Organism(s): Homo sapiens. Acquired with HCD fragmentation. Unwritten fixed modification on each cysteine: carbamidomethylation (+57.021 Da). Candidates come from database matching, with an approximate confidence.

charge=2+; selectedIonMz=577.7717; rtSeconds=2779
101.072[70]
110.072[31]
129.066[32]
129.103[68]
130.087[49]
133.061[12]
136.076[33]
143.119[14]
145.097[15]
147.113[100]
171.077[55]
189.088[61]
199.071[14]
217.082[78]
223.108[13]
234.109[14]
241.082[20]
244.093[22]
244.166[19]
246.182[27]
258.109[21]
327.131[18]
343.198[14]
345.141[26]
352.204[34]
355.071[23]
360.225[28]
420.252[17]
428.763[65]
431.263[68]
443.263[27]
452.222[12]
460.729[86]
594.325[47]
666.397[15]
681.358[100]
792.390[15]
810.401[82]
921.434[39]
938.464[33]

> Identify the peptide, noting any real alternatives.
TDQESYANVK
Certainty: near certain

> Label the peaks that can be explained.
immonium Q 101.072 | y1-H2O+ 129.103 | y1-NH3+ 130.087 | immonium Y 136.076 | y1+ 147.113 | a2+ 189.088 | b2-H2O+ 199.071 | b2+ 217.082 | int. DQ 244.093 | y2+ 246.182 | int. QE 258.109 | b3-H2O+ 327.131 | y3-NH3+ 343.198 | b3+ 345.141 | y3+ 360.225 | y4+ 431.263 | y8-H2O++ 460.729 | y5+ 594.325 | y6+ 681.358 | y7-H2O+ 792.390 | y7+ 810.401 | y8-NH3+ 921.434 | y8+ 938.464

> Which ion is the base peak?
Peak m/z 147.113 -> y1+: the last residue (K), charge 1+.